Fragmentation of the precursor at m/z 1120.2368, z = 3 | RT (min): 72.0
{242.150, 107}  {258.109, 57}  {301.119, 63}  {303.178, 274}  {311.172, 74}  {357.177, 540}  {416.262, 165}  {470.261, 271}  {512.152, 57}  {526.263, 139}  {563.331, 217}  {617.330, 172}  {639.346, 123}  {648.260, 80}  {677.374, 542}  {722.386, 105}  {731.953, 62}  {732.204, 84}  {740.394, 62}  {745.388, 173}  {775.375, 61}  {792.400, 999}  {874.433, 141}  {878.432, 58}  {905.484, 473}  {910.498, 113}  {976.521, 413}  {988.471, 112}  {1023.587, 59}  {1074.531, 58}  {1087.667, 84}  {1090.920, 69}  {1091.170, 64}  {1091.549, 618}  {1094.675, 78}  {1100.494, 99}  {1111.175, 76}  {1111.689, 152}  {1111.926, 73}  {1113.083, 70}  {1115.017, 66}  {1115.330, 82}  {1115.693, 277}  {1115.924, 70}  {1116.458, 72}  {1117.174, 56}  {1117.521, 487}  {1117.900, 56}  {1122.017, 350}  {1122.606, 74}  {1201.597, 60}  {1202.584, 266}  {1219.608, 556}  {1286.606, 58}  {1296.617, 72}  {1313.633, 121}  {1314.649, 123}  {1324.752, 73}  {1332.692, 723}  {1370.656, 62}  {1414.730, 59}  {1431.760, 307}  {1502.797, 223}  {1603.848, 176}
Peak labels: 303.18 -> y2 +QR, 416.26 -> y3 +L, 563.33 -> y4 +F, 677.37 -> y5 +N, 792.40 -> y6 +N(+0.98), 905.48 -> y7 +L, 976.52 -> y8 +A, 1091.55 -> y9 +D, 1219.61 -> y10 +Q, 1332.69 -> y11 +L, 1431.76 -> y12 +V, 1502.80 -> y13 +A, 1603.85 -> y14 +T, 357.18 -> b3 +VEQ, 470.26 -> b4 +I, 617.33 -> b5 +F, 745.39 -> b6 +Q, 874.43 -> b7 +E, 988.47 -> b8 +N, 1117.52 -> b9 +E, 1313.63 -> b11 +PV, 1370.66 -> b12 +G, 775.38 -> y6-NH3, 1074.53 -> y9-NH3, 1201.60 -> y10-H2O, 1202.58 -> y10-NH3, 1414.73 -> y12-NH3, 1113.08 -> y21-NH3 2+, 1100.49 -> b9-NH3, 1296.62 -> b11-NH3, 242.15 -> internal QI, 258.11 -> internal EQ, 311.17 -> internal PVGG, 526.26 -> internal PVGGTN
Best candidate: VEQIFQENEPVGGTNLTAVLQDALN(+0.98)NFLQR
ID confidence: good
Chemical formula: C147H232N40O50
Theoretical neutral mass: 3357.6841 Da
Precursor mass error: +1.3 ppm
Bond coverage: 22 of 29
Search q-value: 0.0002
Species: Synechocystis sp.

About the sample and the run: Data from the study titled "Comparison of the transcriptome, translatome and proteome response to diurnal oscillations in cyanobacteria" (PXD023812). This sample is of Synechocystis sp. PCC 6803 substr. GT-I origin. The proteins underwent trypsin digestion. Fragmentation was carried out by HCD, with Q Exactive HF as the instrument.